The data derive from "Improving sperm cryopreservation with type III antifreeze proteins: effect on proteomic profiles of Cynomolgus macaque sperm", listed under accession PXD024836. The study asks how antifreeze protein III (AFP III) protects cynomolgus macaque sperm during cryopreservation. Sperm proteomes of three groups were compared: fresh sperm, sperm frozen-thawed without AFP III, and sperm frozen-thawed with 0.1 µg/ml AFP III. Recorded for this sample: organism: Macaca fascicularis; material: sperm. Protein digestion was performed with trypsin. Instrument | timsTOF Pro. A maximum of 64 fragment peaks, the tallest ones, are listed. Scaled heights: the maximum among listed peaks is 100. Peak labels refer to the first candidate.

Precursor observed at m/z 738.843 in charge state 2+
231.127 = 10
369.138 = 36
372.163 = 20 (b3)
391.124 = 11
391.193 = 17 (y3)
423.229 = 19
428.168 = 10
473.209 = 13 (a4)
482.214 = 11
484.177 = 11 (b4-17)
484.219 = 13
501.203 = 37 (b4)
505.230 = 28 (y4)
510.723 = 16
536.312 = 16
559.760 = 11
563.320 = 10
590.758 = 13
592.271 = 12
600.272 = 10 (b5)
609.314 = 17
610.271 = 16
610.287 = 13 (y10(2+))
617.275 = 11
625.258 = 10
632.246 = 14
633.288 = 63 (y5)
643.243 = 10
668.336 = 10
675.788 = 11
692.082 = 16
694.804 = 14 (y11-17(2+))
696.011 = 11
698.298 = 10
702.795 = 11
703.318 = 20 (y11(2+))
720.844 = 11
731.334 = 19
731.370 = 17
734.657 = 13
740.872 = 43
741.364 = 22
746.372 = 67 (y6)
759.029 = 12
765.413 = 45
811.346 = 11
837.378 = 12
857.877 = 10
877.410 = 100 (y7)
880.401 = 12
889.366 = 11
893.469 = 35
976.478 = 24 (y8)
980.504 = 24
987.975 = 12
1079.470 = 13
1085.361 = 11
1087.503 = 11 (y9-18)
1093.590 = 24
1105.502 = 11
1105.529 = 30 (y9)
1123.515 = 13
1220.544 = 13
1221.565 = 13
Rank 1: AWNEVMLQNESR (prob. 99%)
Calculated mass: 1475.6827 Da; Backbone bonds with an ion: 9 of 11; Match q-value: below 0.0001